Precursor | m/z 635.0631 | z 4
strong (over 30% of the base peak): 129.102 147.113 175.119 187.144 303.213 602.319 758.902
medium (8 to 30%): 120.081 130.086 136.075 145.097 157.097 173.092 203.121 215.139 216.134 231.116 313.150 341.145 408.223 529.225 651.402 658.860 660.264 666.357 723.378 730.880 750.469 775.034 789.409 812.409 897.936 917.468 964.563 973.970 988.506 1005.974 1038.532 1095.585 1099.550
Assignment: TLPSQSEMM[Oxidation]AEISKAQEEIDKR
Reliability: 50%
Other contenders: TLPSQSEM[Oxidation]MAEISKAQEEIDKR (45%)
Same sequence; the site is what is uncertain.
Protein match: Flavin-containing monooxygenase 5 (FMO5, P49326)
Location: 398-419
Identified fragments for the first candidate:
175.119 y1
303.213 y2
789.409 y6
917.468 y7
988.506 y8
602.319 y10++
658.860 y11++
723.378 y12++
758.902 y13++
897.936 y15++
1005.974 y17++
775.034 y20+++
215.139 b2
973.970 y17-CH4SO++
187.144 a2
216.134 internal SK
313.150 internal PSQ
529.225 internal PSQSE
660.264 internal PSQSEM

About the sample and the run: The biological source of the sample is Homo sapiens. Conditions of this sample: clinical group: histologically normal; time: fetal; material: liver; extract: basic reversed-phase peptide fractionation; method: basic reversed-phase fractionation, LTQ Orbitrap Elite; fraction: 07. Digestion: trypsin. MS2 fragmentation method: HCD.